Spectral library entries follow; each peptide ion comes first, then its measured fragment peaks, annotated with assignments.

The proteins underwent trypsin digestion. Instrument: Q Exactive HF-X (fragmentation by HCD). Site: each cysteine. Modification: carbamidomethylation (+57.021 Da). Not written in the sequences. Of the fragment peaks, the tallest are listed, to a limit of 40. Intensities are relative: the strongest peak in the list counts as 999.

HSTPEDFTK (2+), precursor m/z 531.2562
[105.068,83];
[110.073,507] [imm. H];
[120.083,64] [imm. F];
[127.089,71];
[129.104,137] [y1-H2O];
[130.088,74] [y1-NH3];
[142.088,59];
[147.115,137] [y1];
[166.063,81];
[169.136,113];
[187.110,999];
[197.131,57];
[201.126,181];
[207.091,68] [b2-H2O];
[215.106,368];
[216.101,123];
[225.101,147] [b2];
[235.123,219];
[237.138,148];
[248.163,71] [y2];
[316.155,73];
[350.223,82];
[395.236,84] [y3];
[438.234,146];
[477.756,92];
[486.761,658];
[522.249,194] [parent-H2O^2];
[549.324,159];
[584.327,72];
[584.822,152];
[623.372,103];
[635.347,160];
[667.278,65] [b6];
[712.376,229];
[736.362,115] [y6];
[738.398,160];
[827.413,130];
[837.409,92] [y7];
[924.446,123] [y8];
[972.514,64]
Certainty: 0.99

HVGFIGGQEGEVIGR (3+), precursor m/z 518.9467
[101.073,128] [imm. Q];
[102.057,223] [imm. E];
[110.073,221] [imm. H];
[115.052,152] [internal GG];
[129.104,108];
[132.079,108];
[143.120,99];
[147.115,155];
[175.121,120] [y1];
[186.090,137] [internal GQ];
[187.074,123] [internal EG];
[199.183,589];
[209.142,142] [a2];
[227.179,217];
[232.144,422] [y2];
[237.138,202] [b2];
[241.085,136];
[246.185,133];
[298.108,122];
[306.175,165] [b6^2];
[334.685,95] [b7^2];
[345.229,444] [y3];
[372.229,108];
[413.234,97] [a4];
[435.235,93] [y8-H2O^2];
[441.231,476] [b4];
[444.299,536] [y4];
[526.321,111] [a5];
[554.316,413] [b5];
[573.343,229] [y5];
[611.340,289] [b6];
[630.365,999] [y6];
[664.829,220];
[668.359,195] [b7];
[713.405,206];
[741.399,113] [y7-H2O];
[759.409,500] [y7];
[768.432,141];
[796.421,221] [b8];
[812.474,305]
Certainty: 0.99

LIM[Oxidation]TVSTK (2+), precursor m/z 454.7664
[101.073,161];
[102.057,207];
[110.073,269];
[120.083,999];
[129.068,292];
[129.104,888] [y1-H2O];
[130.088,299] [y1-NH3];
[133.063,120];
[136.078,292];
[147.115,440] [y1];
[159.094,132];
[175.122,142];
[187.074,128];
[187.110,131];
[196.147,209];
[197.131,774];
[199.183,614] [a2];
[205.100,144];
[214.158,186];
[224.142,158];
[227.178,119] [b2];
[235.122,184];
[257.164,189];
[258.148,319];
[275.175,178];
[335.198,118] [y3];
[354.185,325];
[396.204,133];
[449.896,115];
[489.237,358];
[535.317,133] [y5];
[537.257,154];
[562.773,174];
[575.324,201];
[618.354,260] [y6-CH4SO];
[630.366,112];
[682.353,414] [y6];
[701.404,113];
[707.366,224];
[791.400,200]
Certainty: 0.99